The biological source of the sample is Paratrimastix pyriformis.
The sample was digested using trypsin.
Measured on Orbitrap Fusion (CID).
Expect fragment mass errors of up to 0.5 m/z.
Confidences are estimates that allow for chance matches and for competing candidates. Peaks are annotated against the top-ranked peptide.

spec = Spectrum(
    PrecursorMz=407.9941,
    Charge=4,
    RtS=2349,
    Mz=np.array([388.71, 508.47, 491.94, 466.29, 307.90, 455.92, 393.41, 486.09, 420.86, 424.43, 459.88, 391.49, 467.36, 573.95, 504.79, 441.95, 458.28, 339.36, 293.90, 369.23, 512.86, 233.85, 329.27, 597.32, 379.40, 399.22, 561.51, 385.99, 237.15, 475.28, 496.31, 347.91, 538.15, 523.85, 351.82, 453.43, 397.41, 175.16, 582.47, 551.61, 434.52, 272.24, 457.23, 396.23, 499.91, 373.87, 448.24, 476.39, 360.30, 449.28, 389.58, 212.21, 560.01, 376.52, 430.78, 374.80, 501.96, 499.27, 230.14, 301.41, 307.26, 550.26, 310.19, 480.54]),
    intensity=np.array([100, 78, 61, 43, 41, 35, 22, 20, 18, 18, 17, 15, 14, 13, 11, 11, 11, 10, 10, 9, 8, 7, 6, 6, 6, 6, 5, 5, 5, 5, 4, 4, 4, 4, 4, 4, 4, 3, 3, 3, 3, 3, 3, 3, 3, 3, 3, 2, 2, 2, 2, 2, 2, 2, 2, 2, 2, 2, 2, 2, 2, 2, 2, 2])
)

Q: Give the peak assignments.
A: b9(3+) 388.71, y10(2+) 508.47, y4 466.29, b3(2+) 307.90, b7(2+) 455.92, y8(2+) 424.43, y9(2+) 459.88, y4 13C 467.36, b8(2+) 504.79, b2 458.28, y10(3+) 339.36, y3 369.23, b1 329.27, y1 175.16, y2 272.24

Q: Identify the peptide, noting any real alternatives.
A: [TMT6plex]-VERPAGAPRPPPR
Estimated confidence: 99%

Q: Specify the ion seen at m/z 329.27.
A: m/z 329.27 is b1: the first residue (V), charge 1+.